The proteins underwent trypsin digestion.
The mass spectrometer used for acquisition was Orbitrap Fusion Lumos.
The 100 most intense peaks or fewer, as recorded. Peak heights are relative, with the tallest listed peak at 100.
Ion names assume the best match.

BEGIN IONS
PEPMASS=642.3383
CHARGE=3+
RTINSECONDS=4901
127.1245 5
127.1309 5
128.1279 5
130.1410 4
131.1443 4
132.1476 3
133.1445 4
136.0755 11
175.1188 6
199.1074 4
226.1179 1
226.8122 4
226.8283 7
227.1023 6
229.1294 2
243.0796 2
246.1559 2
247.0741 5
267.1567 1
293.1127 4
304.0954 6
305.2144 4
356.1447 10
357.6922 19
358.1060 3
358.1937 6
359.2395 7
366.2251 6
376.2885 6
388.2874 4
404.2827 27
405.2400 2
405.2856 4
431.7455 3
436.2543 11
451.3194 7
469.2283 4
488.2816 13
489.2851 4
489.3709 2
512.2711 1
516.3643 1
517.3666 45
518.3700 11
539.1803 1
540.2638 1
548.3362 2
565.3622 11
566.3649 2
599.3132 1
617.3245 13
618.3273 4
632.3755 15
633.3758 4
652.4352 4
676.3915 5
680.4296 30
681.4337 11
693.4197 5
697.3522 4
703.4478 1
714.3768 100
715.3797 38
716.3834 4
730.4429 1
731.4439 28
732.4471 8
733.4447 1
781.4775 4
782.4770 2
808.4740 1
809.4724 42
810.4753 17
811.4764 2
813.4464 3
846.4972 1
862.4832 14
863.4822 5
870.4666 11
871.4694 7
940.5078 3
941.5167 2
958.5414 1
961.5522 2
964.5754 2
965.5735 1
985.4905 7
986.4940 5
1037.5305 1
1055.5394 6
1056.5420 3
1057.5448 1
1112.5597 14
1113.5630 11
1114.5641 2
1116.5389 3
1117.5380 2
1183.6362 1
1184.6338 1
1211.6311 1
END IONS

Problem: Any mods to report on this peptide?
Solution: Yes, this peptide has a TMTpro tag on the N-terminus.

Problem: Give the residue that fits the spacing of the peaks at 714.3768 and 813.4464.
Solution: Observed 99.0696, residue mass 99.0684, matched to valine (V).

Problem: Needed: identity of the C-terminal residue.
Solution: R = arginine.

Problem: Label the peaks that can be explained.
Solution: 175.1188 is y1 +R; 246.1559 is y2 +A; 359.2395 is y3 +L; 488.2816 is y4 +E; 617.3245 is y5 +E; 714.3768 is y6 +P; 357.6922 is y6^2; 813.4464 is y7 +V; 870.4666 is y8 +G; 985.4905 is y9 +D; 1116.5389 is y10 +M; 404.2827 is b1 +(tmtpro)-V; 517.3666 is b2 +L; 680.4296 is b3 +Y; 809.4724 is b4 +E; 940.5078 is b5 +M; 1055.5394 is b6 +D; 1112.5597 is b7 +G; 1211.6311 is b8 +V; 229.1294 is y2-NH3; 599.3132 is y5-H2O; 697.3522 is y6-NH3; 1037.5305 is b6-H2O; 376.2885 is a1; 489.3709 is a2; 652.4352 is a3; 781.4775 is a4; 1183.6362 is a8; 199.1074 is internal PE-CO; 227.1023 is internal PE; 247.0741 is internal MD; 293.1127 is internal YE; 304.0954 is internal MDG; 356.1447 is internal PEE; 469.2283 is internal PEEL; 539.1803 is internal YEMD; 540.2638 is internal PEELA; 136.0755 is Y immonium; 305.2144 is tag ion; 127.1245 is reporter; 127.1309 is reporter; 128.1279 is reporter; 130.1410 is reporter; 131.1443 is reporter; 132.1476 is reporter; 133.1445 is reporter; 358.1937 is y6^2+i; 405.2856 is b1+i; 489.2851 is y4+i; 518.3700 is b2+i; 618.3273 is y5+i; 681.4337 is b3+i; 715.3797 is y6+i; 716.3834 is y6+2i; 782.4770 is a4+i; 810.4753 is b4+i; 811.4764 is b4+2i; 871.4694 is y8+i; 941.5167 is b5+i; 986.4940 is y9+i; 1056.5420 is b6+i; 1057.5448 is b6+2i; 1113.5630 is b7+i; 1114.5641 is b7+2i; 1117.5380 is y10+i; 1184.6338 is a8+i

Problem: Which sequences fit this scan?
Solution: (tmtpro)-VLYEMDGVPEELAR
Probability correct: 0.99
Likely also present: (tmtpro)-MPVVMVTGLQNK(tmtpro), charge 3, m/z 642.38; its peaks: 451.3194 is y1; 565.3622 is y2; 632.3755 is b3; 693.4197 is y3; 731.4439 is b4; 862.4832 is b5; 961.5522 is b6; 964.5754 is y6